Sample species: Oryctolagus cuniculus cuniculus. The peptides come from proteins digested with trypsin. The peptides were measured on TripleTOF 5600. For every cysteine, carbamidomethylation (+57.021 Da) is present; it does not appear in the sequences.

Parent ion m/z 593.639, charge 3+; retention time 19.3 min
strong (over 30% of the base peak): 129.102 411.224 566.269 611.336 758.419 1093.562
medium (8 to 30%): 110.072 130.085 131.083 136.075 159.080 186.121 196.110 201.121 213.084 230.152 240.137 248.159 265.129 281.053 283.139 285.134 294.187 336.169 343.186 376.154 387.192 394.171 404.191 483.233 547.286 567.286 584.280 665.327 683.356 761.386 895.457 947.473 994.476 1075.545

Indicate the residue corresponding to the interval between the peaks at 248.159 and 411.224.
The interval measures 163.065 and matches tyrosine (Y), residue mass 163.063.

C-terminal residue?
Lysine, written K.

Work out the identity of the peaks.
y2 +TK at 248.159 | y3 +Y at 411.224 | y5 +TV at 611.336 | y6 +F at 758.419 | y7 +H at 895.457 | y9 +PT at 1093.562 | y9++ at 547.286 | y13++ at 761.386 | b4 at 387.192 | y1-H2O at 129.102 | y1-NH3 at 130.085 | y9-H2O at 1075.545 | b3-H2O at 240.137 | a2 at 131.083 | a3 at 230.152 | int GK at 186.121 | int TV at 201.121 | int HF at 285.134 | int PTHF at 483.233 | int PTHFT at 584.280 | imm. H at 110.072 | imm. Y at 136.075

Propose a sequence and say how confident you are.
TGVENGKPTHFTVYTK
Probability: 0.99
Lower-ranked matches: -

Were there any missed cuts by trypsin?
Missed sites: 0.

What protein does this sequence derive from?
Filamin B (FLNB, A0A5F9CIE4), residues 858 to 873.

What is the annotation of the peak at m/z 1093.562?
m/z 1093.562 is assigned as y9, that is, the last 9 residues (PTHFTVYTK), charge 1+.